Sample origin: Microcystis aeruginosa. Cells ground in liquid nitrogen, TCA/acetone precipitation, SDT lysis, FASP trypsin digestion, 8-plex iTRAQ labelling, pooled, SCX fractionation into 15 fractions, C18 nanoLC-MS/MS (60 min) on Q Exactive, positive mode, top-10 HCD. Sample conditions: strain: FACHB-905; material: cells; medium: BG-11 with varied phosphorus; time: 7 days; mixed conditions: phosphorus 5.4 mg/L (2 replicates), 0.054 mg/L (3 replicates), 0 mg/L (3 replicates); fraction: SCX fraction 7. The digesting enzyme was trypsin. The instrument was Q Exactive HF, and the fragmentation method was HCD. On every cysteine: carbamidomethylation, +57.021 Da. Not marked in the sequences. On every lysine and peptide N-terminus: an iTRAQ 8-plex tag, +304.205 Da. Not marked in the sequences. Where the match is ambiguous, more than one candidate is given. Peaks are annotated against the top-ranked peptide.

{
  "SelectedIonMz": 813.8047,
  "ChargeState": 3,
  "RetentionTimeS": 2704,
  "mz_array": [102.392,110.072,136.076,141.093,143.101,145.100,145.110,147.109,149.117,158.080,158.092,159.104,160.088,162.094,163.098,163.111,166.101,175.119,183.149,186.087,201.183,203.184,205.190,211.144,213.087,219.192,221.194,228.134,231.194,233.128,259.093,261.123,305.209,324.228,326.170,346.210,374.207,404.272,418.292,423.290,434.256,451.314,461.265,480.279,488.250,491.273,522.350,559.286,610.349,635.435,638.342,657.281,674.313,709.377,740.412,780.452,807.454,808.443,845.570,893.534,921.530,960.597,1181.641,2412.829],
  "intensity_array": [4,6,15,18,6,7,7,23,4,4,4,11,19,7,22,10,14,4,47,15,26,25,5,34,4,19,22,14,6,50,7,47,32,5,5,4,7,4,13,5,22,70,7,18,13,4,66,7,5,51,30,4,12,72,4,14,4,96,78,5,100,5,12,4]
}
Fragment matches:
- y1, 451.314
- y2, 522.350
- y3, 635.435
- y5, 845.570
- y5^2, 423.290
- y6, 960.597
- b1, 434.256
- b2, 491.273
- b3, 638.342
- b4, 709.377
- b5, 808.443
- b6, 921.530
- b8, 1181.641
- a3, 610.349
- a5, 780.452
- a6, 893.534
- int NA-28, 158.092
- int LP-28, 183.149
- int NA, 186.087
- int LP, 211.144
- int DP, 213.087
- int IN, 228.134
- int PY-28, 233.128
- int PY, 261.123
- int PLL, 324.228
- int DPL, 326.170
- int LPY, 374.207
- int PYIN, 488.250
- int PYINA, 559.286
- int PYINAD, 674.313
- imm. Y, 136.076
- cleaved tag, 305.209
Plausible peptides:
1. EGFAVLPYINADPLLAK (confident, 99%)
Mods: only the fixed ones; Mass error: -4.6 ppm; Intensity explained: 74%; Bonds covered: 12 of 16; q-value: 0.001; Organism: Microcystis aeruginosa; Measured neutral mass: 2438.392 Da